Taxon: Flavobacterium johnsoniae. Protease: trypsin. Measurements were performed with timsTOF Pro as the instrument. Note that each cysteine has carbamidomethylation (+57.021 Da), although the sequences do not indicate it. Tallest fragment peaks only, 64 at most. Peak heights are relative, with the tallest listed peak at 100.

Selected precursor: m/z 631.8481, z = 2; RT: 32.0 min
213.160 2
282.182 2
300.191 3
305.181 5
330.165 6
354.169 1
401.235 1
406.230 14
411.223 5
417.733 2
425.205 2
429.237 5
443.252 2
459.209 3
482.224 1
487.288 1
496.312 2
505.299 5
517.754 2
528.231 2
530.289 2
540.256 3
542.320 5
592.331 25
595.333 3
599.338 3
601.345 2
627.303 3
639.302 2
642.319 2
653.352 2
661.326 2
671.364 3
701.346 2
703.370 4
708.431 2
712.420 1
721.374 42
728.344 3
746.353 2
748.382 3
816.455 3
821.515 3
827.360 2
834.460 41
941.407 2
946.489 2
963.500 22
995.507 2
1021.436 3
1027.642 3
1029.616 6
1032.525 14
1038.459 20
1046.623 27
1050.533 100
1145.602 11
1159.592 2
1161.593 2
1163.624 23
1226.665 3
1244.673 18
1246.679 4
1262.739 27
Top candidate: VLSELESVTTGK
Estimated confidence: 99%
Other candidates: n/a
Mods: none | Calculated mass: 1261.6765 Da | Bonds covered: 9 of 11 | Residues whose order the peaks leave open: T10-K12
Peak annotations:
- 1050.533: y10
- 721.374: y7
- 834.460: y8
- 592.331: y6
- 1163.624: y11
- 963.500: y9
- 1032.525: y10-H2O
- 406.230: y4
- 1145.602: y11-H2O
- 330.165: internal-LSE
- 505.299: y5
- 411.223: b4-H2O
- 429.237: b4
- 305.181: y3
- 542.320: b5
- 703.370: y7-H2O
- 816.455: y8-H2O
- 459.209: internal-SELE
- 671.364: b6
- 300.191: b3
- 213.160: b2
- 443.252: internal-LSEL
- 417.733: y8++
- 653.352: b6-H2O
- 282.182: b3-H2O
- 487.288: y5-H2O